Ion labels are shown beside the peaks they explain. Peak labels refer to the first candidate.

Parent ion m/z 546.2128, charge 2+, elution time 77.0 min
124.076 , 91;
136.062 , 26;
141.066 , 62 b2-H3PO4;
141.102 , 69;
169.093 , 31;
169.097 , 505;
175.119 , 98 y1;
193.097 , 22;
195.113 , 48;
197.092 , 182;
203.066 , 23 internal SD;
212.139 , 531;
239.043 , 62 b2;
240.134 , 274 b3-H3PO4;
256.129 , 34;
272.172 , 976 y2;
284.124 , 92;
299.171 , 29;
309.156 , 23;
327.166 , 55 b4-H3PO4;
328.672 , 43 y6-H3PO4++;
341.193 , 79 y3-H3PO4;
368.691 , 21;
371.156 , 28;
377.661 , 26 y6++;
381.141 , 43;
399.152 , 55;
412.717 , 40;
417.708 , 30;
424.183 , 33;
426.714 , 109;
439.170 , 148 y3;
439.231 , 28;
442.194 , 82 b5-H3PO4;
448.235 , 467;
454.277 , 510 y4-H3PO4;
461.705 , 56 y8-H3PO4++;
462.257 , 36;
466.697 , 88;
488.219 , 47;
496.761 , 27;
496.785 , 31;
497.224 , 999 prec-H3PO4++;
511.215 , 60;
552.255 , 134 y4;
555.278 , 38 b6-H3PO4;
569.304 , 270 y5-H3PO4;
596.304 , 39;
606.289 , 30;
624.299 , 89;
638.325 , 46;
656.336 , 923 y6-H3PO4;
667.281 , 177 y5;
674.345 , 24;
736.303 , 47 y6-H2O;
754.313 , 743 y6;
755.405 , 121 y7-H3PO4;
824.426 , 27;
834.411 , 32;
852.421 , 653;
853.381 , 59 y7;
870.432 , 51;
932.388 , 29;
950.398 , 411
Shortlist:
1. AS(ph)VSDLS(ph)PR - 0.99
PTMs: phosphorylation on S2 and phosphorylation on S7 | Elemental formula: C38H68N12O21P2 | Calculated monoisotopic mass: 1090.4097 Da | Precursor mass error: +1.2 ppm | Matched intensity: 59% | Bonds covered: 7 of 8 | Source protein: Thyroid hormone receptor-associated protein 3 (Thrap3, Q569Z6) | Position in protein: 237-245 | Organism: Mus musculus

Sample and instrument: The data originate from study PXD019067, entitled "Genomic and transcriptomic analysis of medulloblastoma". Taxon: Mus musculus. Proteins were cut into peptides with trypsin. Instrument used: LTQ Orbitrap Elite.